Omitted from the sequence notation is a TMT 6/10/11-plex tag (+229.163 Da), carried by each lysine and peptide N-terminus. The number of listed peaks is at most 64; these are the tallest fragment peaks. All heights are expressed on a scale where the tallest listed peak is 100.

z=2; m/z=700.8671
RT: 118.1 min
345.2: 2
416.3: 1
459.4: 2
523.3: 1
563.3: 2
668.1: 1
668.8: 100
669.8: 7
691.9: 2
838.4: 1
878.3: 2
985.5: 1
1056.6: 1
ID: DAFWEM(+15.99)K (fairly high)
PTMs: oxidation on M6
Calculated mass: 1399.7212 Da
Matched intensity: 5%
Cleavages seen: 4 of 6
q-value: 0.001
Observed mass: 1399.720 Da
Order not shown by the fragments: W4-E5, M6-K7
Annotated peaks:
345.2: 2 "b1"
416.3: 1 "b2"
459.4: 2 "unknown"
523.3: 1 "y2"
563.3: 2 "b3"
668.1: 1 "unknown"
668.8: 100 "unknown"
669.8: 7 "unknown"
691.9: 2 "unknown"
838.4: 1 "unknown"
878.3: 2 "unknown"
985.5: 1 "unknown"
1056.6: 1 "unknown"

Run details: Digestion: trypsin. Acquisition: CID on Orbitrap Fusion Lumos. The fragment scans are low resolution (about ±0.5 m/z).